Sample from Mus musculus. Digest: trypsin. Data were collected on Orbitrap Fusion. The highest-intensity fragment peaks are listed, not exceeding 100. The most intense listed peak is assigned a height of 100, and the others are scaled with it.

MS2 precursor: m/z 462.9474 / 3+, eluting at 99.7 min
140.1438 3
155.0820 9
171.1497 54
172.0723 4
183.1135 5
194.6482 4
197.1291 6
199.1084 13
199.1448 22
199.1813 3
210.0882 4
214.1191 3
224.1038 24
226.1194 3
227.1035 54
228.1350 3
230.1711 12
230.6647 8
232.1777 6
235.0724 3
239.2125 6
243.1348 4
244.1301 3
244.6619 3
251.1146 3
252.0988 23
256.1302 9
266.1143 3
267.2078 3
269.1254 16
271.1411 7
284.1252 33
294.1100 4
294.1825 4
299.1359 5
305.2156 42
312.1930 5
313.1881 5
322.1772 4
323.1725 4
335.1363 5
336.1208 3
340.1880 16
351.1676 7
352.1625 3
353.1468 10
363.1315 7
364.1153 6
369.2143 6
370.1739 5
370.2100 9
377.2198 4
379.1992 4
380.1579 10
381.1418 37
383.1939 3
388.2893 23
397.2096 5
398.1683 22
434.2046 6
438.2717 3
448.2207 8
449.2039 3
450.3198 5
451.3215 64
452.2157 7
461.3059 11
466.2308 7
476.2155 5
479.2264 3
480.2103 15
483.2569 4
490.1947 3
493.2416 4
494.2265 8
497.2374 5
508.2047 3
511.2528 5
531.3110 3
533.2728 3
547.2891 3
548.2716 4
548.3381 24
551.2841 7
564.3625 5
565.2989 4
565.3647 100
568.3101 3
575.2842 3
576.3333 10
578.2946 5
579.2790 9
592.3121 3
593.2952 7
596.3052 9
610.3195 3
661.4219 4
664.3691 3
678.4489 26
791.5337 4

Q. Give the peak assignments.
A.
m/z 451.32: y1
m/z 565.36: y2
m/z 678.45: y3
m/z 791.53: y4
m/z 199.14: b2
m/z 313.19: b3
m/z 370.21: b4
m/z 596.31: b6
m/z 548.34: y2-NH3
m/z 661.42: y3-NH3
m/z 578.29: b6-H2O
m/z 579.28: b6-NH3
m/z 171.15: a2
m/z 568.31: a6
m/z 266.11: GPE-H2O internal
m/z 269.13: NGP internal
m/z 271.14: VNG internal
m/z 284.13: GPE internal
m/z 322.18: PEI-H2O internal
m/z 340.19: PEI internal
m/z 397.21: GPEI internal
m/z 398.17: NGPE internal
m/z 305.22: whole tag

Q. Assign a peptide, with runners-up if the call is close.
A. {"VVNGPEILNK[+304.2071]": "99%"}

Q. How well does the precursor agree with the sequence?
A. Computed m/z 462.9474, giving 0.0 ppm error.

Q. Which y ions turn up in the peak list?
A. y1, y2, y3 and y4.

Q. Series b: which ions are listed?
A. b2, b3, b4 and b6.